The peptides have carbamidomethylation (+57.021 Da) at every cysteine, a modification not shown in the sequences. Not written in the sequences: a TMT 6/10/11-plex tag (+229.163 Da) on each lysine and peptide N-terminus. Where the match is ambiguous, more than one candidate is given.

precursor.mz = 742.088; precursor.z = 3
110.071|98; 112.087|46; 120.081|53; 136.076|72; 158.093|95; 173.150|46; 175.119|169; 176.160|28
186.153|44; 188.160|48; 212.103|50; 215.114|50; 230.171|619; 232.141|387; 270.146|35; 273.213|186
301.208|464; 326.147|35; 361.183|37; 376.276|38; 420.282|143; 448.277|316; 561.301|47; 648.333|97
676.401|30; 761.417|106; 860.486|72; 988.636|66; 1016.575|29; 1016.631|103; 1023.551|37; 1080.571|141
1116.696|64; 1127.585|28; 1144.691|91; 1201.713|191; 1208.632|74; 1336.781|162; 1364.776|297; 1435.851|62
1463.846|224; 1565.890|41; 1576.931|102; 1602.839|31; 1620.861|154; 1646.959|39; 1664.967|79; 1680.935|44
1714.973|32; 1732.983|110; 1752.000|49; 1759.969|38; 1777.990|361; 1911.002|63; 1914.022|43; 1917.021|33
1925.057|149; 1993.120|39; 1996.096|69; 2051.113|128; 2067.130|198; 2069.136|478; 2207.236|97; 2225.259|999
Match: AFPNKQGYVLSSIEGR
How sure: firm
Other contenders: nothing close
Modified residues: only the fixed ones
Molecular formula: C95[13C]8H164N24[15N]2O28
Share of listed intensity explained: 58%
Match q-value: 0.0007
From protein: Mitotic checkpoint protein BUB3 (BUB3, O43684)
Location: 187-202
Neutral mass: 2223.242 Da
Marked peaks:
230.171	tag ion
301.208	b1
232.141	y2
448.277	b2
1364.776	b8
1463.846	b9
1201.713	b7
273.213	a1
175.119	y1
1336.781	a8
420.282	a2
1080.571	y10
1732.983	b12-H2O
761.417	y7
1016.631	b5
1576.931	b10
648.333	y6
158.093	y1-NH3
1144.691	b6
1208.632	y11
136.076	imm. Y
860.486	y8
988.636	a5
1116.696	a6
1435.851	a9
120.081	imm. F
215.114	y2-NH3
212.103	PN internal
561.301	y5
112.087	imm. R-NH3
1565.890	y12
1993.120	b14
1759.969	y14-NH3
1023.551	y9
361.183	y3
1016.575	b15-H2O²⁺

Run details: Sample: Homo sapiens. Experimental condition: strain: iPSC line with NKX2-1 GFP and SFTPC tdTomato reporters; material: iPSC-derived alveolar epithelial type 2 cells; genotype: doxycycline-inducible KRAS G12D in AAVS1; extract: whole proteome; tmt mix: doxycycline vs vehicle. Protease: trypsin. The data come from Q Exactive HF-X. Fragment peaks have been charge-reduced to 1+ wherever their charge could be determined.